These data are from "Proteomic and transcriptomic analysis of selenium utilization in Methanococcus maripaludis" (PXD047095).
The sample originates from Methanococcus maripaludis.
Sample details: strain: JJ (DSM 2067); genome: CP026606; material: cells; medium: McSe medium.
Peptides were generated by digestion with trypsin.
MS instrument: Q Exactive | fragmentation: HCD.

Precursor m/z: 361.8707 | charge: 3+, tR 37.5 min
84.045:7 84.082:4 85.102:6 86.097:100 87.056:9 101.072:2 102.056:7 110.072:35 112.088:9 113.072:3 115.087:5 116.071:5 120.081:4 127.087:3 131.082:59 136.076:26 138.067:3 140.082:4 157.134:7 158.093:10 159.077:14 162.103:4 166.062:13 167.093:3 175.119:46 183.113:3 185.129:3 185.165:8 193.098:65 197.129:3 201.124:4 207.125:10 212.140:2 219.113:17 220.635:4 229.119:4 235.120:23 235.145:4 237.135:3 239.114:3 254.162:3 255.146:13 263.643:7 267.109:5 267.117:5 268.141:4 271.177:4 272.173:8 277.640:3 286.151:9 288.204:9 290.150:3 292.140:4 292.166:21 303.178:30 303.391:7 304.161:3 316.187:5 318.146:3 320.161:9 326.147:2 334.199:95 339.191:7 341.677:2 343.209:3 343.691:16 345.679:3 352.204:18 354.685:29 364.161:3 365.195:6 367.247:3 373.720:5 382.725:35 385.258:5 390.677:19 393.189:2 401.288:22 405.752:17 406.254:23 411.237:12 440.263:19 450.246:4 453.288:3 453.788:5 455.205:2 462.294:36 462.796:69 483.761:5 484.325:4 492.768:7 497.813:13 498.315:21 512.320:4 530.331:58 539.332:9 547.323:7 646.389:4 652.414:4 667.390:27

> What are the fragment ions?
175.119 [y1] | 288.204 [y2] | 401.288 [y3] | 530.331 [y4] | 277.640 [b4++] | 158.093 [y1-NH3] | 271.177 [y2-NH3] | 512.320 [y4-H2O] | 84.045 [imm. E-H2O] | 86.097 [imm. L/I] | 102.056 [imm. E] | 112.088 [imm. R-NH3] | 120.081 [imm. F] | 136.076 [imm. Y]

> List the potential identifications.
RYSFEILR [0.99]

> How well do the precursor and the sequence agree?
That is an error of +2.8 ppm, since the calculated m/z is 361.8697.

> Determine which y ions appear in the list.
y1, y2, y3 and y4.

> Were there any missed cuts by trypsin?
Yes; the enzyme missed 1, after R1.